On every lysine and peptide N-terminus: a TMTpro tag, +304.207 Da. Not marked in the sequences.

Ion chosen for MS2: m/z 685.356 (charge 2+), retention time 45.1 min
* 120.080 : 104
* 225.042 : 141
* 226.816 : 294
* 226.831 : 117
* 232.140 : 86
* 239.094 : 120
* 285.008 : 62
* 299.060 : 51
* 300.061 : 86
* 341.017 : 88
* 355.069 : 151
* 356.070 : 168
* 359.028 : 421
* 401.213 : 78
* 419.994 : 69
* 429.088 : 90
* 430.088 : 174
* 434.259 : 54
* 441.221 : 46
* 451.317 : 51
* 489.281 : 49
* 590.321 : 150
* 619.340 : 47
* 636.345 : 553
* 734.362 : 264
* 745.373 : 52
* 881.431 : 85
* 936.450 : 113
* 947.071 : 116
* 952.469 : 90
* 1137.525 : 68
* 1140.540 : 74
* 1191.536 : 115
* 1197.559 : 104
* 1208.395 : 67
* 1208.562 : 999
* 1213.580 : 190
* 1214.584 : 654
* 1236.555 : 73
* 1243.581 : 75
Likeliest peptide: EANDFAVGSR
Chance of being right: 0.99
Other candidates: none close
Monoisotopic mass: 1368.6958 Da
Bonds covered: 5 of 9
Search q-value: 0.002
From protein: Putative glycosyl transferase (Bd1561, Q6MMR3)
Residues: 109-118
Protein's organism: Bdellovibrio bacteriovorus
Neutral mass: 1368.697 Da
Specificity: one end was not made by the enzyme
Fragment ions: {"120.080": "immonium F", "401.213": "y4-17", "434.259": "b1", "489.281": "y5", "619.340": "b3", "636.345": "y6", "734.362": "b4", "881.431": "b5", "936.450": "y9", "952.469": "b6"}

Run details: The peptides result from digestion with trypsin. Instrument = Orbitrap Fusion Lumos.